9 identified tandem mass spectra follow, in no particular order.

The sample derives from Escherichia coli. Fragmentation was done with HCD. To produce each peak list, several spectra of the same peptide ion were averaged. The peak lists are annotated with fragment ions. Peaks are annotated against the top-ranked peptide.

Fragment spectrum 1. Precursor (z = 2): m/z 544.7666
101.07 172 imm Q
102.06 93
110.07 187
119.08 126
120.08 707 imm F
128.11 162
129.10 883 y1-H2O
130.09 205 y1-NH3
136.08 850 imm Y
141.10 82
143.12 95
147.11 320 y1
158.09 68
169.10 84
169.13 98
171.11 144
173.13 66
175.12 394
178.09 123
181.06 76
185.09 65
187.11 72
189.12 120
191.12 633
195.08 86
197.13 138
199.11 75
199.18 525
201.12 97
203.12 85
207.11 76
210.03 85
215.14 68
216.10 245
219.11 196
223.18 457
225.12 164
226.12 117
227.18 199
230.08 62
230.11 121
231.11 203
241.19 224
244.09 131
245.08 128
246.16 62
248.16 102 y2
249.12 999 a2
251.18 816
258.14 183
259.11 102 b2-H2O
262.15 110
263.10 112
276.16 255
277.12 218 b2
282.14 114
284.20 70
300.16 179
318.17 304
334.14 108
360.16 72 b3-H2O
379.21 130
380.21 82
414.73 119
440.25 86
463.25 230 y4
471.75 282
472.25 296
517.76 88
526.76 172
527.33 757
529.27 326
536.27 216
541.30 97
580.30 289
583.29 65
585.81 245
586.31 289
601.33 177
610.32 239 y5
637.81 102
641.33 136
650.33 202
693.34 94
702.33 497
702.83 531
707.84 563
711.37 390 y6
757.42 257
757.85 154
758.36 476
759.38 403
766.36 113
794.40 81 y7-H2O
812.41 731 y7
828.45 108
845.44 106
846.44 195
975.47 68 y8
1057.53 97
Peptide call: (+42.01)-AYTTFSQTK
Probability correct: 99%
Modifications: acetylation on the N-terminus
Molecular formula: C49H73N11O17
Protein's organism: Escherichia coli

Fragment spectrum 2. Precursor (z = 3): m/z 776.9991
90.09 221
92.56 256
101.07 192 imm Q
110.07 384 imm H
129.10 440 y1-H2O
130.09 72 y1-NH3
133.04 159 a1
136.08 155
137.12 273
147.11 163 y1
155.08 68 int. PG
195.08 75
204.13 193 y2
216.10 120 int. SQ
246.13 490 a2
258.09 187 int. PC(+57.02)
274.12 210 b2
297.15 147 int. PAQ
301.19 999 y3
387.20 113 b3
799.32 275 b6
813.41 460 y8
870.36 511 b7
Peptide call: C(+57.02)LLC(+57.02)HDAPC(+57.02)SQACPAQTDPGK
Probability correct: 90%
Modifications: carbamidomethylation on C1, carbamidomethylation on C4 and carbamidomethylation on C9
Molecular formula: C93H149N29O33S4
Protein's organism: Escherichia coli

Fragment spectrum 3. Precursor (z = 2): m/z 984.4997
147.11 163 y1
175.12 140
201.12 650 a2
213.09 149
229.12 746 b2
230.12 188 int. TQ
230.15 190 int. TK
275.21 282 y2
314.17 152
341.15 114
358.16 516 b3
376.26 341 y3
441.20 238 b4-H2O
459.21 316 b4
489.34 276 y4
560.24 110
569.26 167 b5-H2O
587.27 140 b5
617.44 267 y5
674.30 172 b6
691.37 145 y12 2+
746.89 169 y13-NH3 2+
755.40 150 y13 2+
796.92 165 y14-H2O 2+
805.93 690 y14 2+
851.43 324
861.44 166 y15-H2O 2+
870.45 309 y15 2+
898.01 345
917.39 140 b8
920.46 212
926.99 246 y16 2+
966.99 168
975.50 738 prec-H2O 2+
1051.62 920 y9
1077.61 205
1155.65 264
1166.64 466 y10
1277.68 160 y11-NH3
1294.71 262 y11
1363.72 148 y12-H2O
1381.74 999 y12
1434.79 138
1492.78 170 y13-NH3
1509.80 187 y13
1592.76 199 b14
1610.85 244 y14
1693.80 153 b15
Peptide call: DLETQSQDGTFEKLTKK
Probability correct: 99%
Modifications: none
Molecular formula: C84H138N22O32

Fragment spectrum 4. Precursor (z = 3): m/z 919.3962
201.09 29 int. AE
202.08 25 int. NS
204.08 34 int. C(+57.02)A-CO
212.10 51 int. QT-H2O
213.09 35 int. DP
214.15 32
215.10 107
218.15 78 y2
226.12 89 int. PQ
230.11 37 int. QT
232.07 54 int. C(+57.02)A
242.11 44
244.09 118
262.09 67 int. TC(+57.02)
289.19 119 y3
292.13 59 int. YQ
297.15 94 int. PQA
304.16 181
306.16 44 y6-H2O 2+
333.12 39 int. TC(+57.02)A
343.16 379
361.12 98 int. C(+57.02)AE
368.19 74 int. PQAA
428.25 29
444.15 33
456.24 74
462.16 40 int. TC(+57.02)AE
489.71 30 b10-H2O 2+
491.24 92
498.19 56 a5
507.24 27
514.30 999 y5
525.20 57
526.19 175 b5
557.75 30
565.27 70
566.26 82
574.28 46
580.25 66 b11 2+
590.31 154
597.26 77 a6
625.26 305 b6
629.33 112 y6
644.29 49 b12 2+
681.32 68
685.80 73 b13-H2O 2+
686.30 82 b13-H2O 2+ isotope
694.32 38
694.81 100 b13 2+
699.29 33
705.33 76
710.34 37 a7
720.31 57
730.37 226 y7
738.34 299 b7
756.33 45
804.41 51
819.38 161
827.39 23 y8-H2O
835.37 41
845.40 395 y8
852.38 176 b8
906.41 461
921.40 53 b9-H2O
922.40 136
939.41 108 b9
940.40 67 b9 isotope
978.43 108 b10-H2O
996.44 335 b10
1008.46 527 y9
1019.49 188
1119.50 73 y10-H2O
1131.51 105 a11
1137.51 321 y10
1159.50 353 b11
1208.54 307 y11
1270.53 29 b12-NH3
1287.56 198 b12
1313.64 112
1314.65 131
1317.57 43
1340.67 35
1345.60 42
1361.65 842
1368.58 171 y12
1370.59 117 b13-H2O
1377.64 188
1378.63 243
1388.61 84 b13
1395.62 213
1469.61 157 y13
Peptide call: DDTGHVINSGYQTC(+57.02)AEYDTDPQAAK
Probability correct: 99%
Modifications: carbamidomethylation on C14
Molecular formula: C114H170N32O46S
Protein's organism: Escherichia coli

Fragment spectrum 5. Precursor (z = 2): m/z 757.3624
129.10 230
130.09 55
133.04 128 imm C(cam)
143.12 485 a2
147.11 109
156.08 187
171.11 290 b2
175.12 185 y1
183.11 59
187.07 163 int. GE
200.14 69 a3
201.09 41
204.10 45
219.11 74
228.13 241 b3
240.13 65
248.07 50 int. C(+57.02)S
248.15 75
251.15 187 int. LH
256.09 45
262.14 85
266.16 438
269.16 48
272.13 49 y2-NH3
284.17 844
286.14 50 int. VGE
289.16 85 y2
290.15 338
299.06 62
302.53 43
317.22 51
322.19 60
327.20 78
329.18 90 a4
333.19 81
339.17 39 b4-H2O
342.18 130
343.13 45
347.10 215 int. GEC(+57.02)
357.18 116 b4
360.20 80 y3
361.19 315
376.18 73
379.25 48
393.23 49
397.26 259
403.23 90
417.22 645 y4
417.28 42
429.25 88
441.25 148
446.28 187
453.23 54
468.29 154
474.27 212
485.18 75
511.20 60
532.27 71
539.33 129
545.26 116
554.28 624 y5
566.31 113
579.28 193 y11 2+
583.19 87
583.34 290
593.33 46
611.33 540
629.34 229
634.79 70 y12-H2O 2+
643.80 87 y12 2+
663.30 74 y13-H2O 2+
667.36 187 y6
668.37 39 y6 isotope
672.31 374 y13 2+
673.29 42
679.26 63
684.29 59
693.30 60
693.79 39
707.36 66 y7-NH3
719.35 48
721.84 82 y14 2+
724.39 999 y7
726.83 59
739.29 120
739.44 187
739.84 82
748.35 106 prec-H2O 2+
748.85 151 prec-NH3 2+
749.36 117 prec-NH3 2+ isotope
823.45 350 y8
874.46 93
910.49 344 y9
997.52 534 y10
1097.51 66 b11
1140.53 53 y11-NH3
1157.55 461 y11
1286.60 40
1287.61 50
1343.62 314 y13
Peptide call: AVGEC(+57.02)SSVGLHGANR
Probability correct: 99%
Modifications: carbamidomethylation on C5
Molecular formula: C60H100N22O22S
Protein's organism: Escherichia coli

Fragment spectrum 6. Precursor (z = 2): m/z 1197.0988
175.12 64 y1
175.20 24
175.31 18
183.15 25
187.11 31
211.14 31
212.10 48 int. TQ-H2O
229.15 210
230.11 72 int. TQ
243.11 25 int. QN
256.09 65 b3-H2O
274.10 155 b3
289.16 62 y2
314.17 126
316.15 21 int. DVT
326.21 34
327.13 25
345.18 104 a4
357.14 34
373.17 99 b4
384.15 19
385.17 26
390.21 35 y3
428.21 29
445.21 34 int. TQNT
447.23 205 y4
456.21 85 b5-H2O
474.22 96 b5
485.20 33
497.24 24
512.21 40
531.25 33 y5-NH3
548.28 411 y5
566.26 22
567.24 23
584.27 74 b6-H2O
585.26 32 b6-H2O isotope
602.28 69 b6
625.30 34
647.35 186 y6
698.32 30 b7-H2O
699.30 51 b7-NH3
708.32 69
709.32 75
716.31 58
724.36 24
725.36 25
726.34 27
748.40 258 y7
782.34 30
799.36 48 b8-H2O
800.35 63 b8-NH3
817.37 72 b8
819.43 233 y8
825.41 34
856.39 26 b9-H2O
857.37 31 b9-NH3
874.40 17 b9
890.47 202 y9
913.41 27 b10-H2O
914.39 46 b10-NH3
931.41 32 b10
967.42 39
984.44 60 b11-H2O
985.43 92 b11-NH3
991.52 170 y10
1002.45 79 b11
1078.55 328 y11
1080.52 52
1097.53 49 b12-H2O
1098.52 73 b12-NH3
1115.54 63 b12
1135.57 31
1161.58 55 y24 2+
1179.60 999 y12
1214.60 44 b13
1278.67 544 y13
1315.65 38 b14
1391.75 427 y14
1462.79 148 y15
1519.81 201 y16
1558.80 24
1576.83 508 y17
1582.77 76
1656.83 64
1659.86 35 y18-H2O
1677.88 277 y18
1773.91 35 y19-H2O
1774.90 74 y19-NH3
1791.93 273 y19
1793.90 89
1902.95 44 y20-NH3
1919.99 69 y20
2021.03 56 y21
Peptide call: ASDVTQNTGGALVTSTAATVTGTNR
Probability correct: 99%
Modifications: none
Molecular formula: C96H165N31O40

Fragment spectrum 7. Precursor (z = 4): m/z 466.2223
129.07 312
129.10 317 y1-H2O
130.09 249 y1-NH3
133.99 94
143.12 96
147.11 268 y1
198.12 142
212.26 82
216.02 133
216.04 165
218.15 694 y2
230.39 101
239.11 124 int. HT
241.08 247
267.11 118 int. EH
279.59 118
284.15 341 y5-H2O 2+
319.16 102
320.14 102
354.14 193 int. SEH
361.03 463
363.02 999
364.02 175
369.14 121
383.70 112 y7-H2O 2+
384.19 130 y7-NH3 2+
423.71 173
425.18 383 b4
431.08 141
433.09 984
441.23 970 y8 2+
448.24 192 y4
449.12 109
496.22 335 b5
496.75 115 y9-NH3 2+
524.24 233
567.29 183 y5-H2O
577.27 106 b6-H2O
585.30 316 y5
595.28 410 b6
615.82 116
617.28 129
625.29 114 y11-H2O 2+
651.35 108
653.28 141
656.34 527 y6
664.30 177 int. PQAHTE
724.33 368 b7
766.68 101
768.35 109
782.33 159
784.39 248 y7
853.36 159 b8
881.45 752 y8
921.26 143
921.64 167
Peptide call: ASEHAVEEQPQAHTEAK
Probability correct: 99%
Modifications: none
Molecular formula: C77H120N24O30

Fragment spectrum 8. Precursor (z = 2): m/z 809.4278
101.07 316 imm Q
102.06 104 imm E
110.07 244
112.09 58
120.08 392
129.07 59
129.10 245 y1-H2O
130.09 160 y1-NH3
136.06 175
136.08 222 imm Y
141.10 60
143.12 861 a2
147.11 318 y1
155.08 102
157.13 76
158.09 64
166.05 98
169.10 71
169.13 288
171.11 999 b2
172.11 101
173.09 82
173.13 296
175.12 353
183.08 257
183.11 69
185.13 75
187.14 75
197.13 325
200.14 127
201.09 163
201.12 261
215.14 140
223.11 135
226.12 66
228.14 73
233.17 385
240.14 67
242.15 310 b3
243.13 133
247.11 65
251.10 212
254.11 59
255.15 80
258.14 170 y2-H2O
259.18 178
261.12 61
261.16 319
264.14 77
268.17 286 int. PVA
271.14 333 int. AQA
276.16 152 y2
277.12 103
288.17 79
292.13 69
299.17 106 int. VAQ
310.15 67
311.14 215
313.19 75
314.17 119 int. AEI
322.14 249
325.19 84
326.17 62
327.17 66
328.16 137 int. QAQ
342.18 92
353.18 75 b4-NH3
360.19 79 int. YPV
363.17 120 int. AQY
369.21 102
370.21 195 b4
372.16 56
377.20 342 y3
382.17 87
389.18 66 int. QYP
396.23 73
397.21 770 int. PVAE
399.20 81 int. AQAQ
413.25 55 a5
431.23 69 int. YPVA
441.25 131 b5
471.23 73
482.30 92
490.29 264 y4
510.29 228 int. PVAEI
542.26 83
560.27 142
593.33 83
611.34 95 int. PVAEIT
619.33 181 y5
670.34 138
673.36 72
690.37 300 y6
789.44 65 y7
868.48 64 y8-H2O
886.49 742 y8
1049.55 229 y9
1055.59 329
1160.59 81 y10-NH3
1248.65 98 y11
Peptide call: AVAQAQYPVAEITEK
Probability correct: 99%
Modifications: none
Molecular formula: C72H116N18O24
Protein's organism: Escherichia coli

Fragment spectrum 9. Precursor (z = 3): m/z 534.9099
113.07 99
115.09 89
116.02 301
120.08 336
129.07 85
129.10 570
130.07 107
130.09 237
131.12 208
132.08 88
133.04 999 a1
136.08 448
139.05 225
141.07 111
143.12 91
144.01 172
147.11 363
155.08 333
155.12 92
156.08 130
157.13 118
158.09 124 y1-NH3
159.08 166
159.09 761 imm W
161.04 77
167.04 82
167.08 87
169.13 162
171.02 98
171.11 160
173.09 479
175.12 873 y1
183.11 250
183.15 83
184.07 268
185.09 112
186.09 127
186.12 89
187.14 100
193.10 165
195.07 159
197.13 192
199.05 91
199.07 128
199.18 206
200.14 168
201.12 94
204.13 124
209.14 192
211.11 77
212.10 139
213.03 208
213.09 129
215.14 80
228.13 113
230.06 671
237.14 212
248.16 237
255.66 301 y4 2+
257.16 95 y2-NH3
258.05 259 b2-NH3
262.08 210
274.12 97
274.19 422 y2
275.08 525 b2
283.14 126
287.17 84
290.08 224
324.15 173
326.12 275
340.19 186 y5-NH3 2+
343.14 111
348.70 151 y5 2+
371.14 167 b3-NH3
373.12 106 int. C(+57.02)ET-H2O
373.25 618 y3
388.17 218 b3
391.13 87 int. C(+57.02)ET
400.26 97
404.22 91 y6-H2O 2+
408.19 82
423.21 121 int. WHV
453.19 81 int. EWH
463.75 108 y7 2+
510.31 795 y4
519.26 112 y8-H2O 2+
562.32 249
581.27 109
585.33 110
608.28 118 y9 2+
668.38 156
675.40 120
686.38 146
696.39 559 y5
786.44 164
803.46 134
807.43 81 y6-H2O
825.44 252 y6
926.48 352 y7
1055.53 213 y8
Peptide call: C(+57.02)NLC(+57.02)ETEWHVVR
Probability correct: 99%
Modifications: carbamidomethylation on C1 and carbamidomethylation on C4
Molecular formula: C67H103N21O21S2
Protein's organism: Escherichia coli